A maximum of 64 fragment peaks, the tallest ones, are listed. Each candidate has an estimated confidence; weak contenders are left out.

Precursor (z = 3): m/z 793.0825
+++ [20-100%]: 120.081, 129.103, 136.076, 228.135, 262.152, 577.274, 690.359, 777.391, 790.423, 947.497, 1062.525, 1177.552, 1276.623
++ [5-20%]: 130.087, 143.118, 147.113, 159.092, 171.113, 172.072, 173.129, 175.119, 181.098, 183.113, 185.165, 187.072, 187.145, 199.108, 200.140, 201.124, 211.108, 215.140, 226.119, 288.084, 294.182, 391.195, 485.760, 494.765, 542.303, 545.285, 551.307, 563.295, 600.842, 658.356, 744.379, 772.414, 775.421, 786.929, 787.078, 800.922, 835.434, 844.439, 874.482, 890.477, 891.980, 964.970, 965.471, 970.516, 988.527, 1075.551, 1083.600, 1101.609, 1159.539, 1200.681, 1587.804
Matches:
- LNPQHTVPTLVDDGLSIWESR 99%
Monoisotopic mass: 2376.2074 Da | Precursor error: +7.7 ppm | Organism: Bombyx mori | Observed mass: 2376.226 Da | Residues the ladder does not order: L1-N2, P3-V7, P8-T9
Fragment annotation:
ion	m/z
GL-CO internal	143.12
immonium W	159.09
GL internal	171.11
TV-CO internal	173.13
y1	175.12
PT-H2O internal	181.10
TV-H2O internal	183.11
TL-CO internal	187.15
PT internal	199.11
a2	200.14
TV internal	201.12
b2-NH3	211.11
TL internal	215.14
PQ internal	226.12
b2	228.14
y2	262.15
DDG internal	288.08
y3	391.20
b9-H2O++	485.76
b9++	494.77
b10-H2O++	542.30
b10++	551.31
PQHTV internal	563.30
y4	577.27
b11++	600.84
b12++	658.36
y5	690.36
b14++	744.38
b7-H2O	772.41
y6	777.39
parent-H2O+++	787.08
b7	790.42
b15++	800.92
b16-H2O++	835.43
b16++	844.44
y7	890.48
b17-H2O++	891.98
y8	947.50
b9-H2O	970.52
b9	988.53
y9	1062.53
y19++	1075.55
b10-H2O	1083.60
b10	1101.61
y10-H2O	1159.54
y10	1177.55
b11	1200.68
y11	1276.62
y14	1587.80

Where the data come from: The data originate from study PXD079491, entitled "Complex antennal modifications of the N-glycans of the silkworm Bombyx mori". The specimen is from Bombyx mori. Sample conditions: extract: HILIC glycopeptide enrichment, trypsin in-solution digest. Protease: trypsin. Fragmentation: HCD; instrument: Q Exactive HF.